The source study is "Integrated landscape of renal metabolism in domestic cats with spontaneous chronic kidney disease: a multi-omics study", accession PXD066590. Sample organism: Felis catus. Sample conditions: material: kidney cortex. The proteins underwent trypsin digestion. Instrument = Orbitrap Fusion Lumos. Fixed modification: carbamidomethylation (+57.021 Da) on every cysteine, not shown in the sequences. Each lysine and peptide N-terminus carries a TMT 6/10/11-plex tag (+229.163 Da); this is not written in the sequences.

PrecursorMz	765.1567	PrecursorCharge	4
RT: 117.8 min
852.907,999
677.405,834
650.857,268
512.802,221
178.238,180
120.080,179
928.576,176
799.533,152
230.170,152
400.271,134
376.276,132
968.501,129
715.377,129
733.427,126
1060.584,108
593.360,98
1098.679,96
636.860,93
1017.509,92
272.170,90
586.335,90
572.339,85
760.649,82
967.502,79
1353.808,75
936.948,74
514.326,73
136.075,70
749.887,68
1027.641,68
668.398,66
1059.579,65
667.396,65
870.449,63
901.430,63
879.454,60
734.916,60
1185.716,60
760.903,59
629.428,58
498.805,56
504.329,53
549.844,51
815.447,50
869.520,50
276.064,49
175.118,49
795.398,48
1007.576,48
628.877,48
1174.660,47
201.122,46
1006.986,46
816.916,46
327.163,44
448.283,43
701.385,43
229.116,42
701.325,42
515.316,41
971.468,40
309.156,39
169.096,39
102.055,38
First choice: ERPGLIEFEECDPASAVEGIKPR (prob. 0.99)
Mods: only the fixed ones
Elemental formula: C128[13C]8H219N33[15N]2O42S
Calculated mass: 3056.6007 Da
Error: -1.0 ppm
Intensity explained: 76%
Backbone bonds with an ion: 17 of 22
Species: Felis catus
Neutral mass: 3056.598 Da
Order not shown by the fragments: E1-R2, P3-I6, G19-I20
Explained peaks: immonium E (102.055), immonium F (120.080), int. PA (169.096), y1 (175.118), int. VE-CO (201.122), int. VE (229.116), cleaved tag (230.170), y2 (272.170), int. CD (276.064), int. PASA (327.163), y5^2+ (400.271), b6^2+ (448.283), b7^2+ (512.802), y7^2+ (514.326), b2 (515.316), y8^2+ (549.844), b8^2+ (586.335), y9^2+ (593.360), y10^2+ (628.877), y3 (629.428), b9^2+ (650.857), y11-H2O^2+ (668.398), y11^2+ (677.405), b10^2+ (715.377), y12^2+ (734.916), prec-H2O^4+ (760.649), prec-NH3^4+ (760.903), b11^2+ (795.398), y5 (799.533), b12^2+ (852.907), y14-H2O^2+ (870.449), y14^2+ (879.454), b13^2+ (901.430), y6 (928.576), b14^2+ (936.948), b15-H2O^2+ (971.468), b16-H2O^2+ (1006.986), b7-NH3 (1007.576), y16^2+ (1017.509), y7 (1027.641), y8 (1098.679), y9 (1185.716), y11 (1353.808)